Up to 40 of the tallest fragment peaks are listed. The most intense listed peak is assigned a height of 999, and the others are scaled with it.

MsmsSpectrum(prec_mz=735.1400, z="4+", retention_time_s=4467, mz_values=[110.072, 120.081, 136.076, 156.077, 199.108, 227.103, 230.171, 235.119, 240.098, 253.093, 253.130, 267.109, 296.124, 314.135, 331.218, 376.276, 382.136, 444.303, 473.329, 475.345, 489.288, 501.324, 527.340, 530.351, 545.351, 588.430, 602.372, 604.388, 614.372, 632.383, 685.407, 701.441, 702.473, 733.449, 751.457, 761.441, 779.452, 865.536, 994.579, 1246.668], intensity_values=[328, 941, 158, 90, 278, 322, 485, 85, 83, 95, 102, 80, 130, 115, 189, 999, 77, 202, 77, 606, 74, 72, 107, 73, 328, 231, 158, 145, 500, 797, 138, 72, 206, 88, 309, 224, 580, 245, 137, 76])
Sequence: (tmt)-TLTSFPESSAEQALDHEYNLVK(tmt), 99%
Mass error: +4.6 ppm; Explained intensity: 89%; Bond coverage: 12 of 21; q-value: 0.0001; Protein's organism: Mus musculus; Residues whose order the peaks leave open: P6-L14, D15-H16
Peaks accounted for: 376.276 y1, 120.081 immonium F, 632.383 b4, 475.345 y2, 779.452 b5, 614.372 b4-H2O, 230.171 whole tag, 110.072 immonium H, 545.351 b3, 227.103 internal PE, 751.457 a5, 199.108 internal PE-CO, 865.536 y5, 588.430 y3, 761.441 b5-H2O, 702.473 y4, 444.303 b2, 331.218 b1, 136.076 immonium Y, 604.388 a4, 994.579 y6, 296.124 internal PES-H2O, 314.135 internal PES, 527.340 b3-H2O, 253.093 internal DH, 267.109 internal HE, 382.136 internal DHE, 1246.668 y8

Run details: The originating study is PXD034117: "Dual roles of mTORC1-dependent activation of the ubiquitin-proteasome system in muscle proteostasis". Taxon: Mus musculus. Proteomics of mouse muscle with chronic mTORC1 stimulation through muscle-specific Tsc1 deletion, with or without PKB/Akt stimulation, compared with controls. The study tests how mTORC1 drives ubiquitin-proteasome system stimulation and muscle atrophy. Experimental condition: material: skeletal muscle. Cleaved with trypsin. Instrument used: Q Exactive HF.